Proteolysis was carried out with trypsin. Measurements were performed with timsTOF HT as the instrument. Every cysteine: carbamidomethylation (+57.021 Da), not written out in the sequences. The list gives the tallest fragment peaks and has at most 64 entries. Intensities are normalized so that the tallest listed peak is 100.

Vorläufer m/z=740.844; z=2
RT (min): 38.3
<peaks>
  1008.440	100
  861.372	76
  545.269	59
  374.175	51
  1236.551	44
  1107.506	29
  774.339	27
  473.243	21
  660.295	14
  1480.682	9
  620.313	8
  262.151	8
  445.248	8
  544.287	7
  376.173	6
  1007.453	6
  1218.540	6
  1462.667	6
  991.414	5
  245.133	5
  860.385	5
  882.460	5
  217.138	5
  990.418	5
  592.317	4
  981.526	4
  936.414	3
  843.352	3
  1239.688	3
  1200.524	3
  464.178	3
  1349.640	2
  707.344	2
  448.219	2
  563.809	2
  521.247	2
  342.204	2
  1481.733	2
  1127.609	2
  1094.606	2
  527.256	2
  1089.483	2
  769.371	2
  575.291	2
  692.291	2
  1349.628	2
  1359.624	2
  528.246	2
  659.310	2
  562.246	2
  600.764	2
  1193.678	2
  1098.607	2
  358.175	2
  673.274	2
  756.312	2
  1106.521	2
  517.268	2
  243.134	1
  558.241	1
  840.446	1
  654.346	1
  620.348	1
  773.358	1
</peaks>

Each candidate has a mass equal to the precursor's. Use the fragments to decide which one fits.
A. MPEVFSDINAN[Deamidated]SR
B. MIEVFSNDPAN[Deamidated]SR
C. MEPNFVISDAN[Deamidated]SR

B, namely MIEVFSNDPAN[Deamidated]SR. b and y ion matches: 3 for A, 16 for B and 3 for C.

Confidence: strong, 95%
Matched peaks: 1008.440: y9, 861.372: y8, 545.269: y5, 374.175: b3, 1236.551: y11, 1107.506: y10, 774.339: y7, 473.243: b4, 660.295: y6, 1480.682: precursor, 620.313: b5, 262.151: y2, 445.248: a4, 1218.540: y11-H2O, 991.414: y9-NH3, 245.133: b2, 217.138: a2, 592.317: a5, 936.414: b8, 843.352: y8-H2O, 464.178: internal FSND, 707.344: b6, 448.219: y4, 342.204: internal IEV, 527.256: y5-H2O, 1349.628: y12, 528.246: y5-NH3, 243.134: internal IE